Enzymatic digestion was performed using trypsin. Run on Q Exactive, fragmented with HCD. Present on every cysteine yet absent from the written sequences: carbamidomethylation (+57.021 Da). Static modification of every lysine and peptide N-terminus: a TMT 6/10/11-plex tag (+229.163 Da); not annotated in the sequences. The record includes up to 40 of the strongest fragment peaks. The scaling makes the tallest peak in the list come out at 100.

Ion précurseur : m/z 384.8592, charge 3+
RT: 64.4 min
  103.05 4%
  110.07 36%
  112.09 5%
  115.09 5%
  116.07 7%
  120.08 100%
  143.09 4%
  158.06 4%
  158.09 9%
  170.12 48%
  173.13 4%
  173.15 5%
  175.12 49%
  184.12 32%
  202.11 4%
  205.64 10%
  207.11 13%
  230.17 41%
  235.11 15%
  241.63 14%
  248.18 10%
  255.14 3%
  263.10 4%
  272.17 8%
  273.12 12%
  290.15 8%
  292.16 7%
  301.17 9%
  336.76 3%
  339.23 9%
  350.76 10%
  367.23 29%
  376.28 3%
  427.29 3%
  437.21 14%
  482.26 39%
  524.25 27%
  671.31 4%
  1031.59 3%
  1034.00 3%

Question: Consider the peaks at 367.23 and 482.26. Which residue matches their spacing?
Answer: Gap of 115.03 observed, consistent with residue mass 115.03 for aspartate (D).

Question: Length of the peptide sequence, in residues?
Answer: 7 residues.

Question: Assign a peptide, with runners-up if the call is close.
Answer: HDFSFDR, probability 0.99

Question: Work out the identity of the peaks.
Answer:
  110.07 immonium H
  112.09 immonium R-NH3
  120.08 immonium F
  158.09 y1-NH3
  175.12 y1
  184.12 b1^2
  207.11 FS-CO internal
  230.17 intact tag
  235.11 FS internal
  241.63 b2^2
  263.10 DF internal
  273.12 y2-NH3
  290.15 y2
  339.23 a1
  367.23 b1
  437.21 y3
  482.26 b2
  524.25 y4
  671.31 y5

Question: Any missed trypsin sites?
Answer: No.

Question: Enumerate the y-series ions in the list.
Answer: y1, y2, y3, y4 and y5.